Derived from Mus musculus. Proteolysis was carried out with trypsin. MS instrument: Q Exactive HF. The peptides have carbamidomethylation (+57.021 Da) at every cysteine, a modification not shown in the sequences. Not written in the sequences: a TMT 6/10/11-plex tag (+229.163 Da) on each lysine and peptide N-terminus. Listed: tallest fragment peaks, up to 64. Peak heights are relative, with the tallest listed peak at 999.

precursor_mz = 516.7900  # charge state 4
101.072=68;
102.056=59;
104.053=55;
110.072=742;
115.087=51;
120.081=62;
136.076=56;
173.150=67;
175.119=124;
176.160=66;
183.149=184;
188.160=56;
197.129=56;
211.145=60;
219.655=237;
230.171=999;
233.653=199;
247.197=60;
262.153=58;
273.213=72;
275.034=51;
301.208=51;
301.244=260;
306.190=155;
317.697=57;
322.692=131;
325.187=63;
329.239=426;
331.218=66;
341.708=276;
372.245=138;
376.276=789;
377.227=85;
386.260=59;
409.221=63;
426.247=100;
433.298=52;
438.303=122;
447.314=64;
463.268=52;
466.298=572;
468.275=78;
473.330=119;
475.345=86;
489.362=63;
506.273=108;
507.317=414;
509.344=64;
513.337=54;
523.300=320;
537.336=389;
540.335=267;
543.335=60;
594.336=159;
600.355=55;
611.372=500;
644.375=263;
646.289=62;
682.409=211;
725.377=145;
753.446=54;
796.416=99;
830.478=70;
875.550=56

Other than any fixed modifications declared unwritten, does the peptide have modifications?
Yes, the peptide bears oxidation on M8.

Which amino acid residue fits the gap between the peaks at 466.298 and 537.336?
The gap comes to 71.038. The residue that fits is alanine (A), residue mass 71.037.

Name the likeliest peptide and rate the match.
VHAPPINM(+15.99)ESVHMK (confidence 0.90)

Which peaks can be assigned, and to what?
230.171 -> cleaved tag | 376.276 -> y1 | 110.072 -> immonium H | 466.298 -> b2 | 329.239 -> b1 | 507.317 -> y2 | 537.336 -> b3 | 644.375 -> y3 | 301.244 -> a1 | 233.653 -> b2(2+) | 183.149 -> int. PI-CO | 322.692 -> y3(2+) | 438.303 -> a2 | 830.478 -> y5 | 509.344 -> a3 | 325.187 -> int. PIN | 211.145 -> int. PI | 102.056 -> immonium E | 317.697 -> b4(2+) | 104.053 -> immonium M
Probably co-isolated: AAPAAAAAMAPPGPR, 3+, precursor 516.96. Ions: 175.119 -> y1 | 372.245 -> b2 | 426.247 -> y4 | 523.300 -> y5 | 540.335 -> b4 | 594.336 -> y6 | 611.372 -> b5 | 682.409 -> b6 | 725.377 -> y7 | 753.446 -> b7 | 796.416 -> y8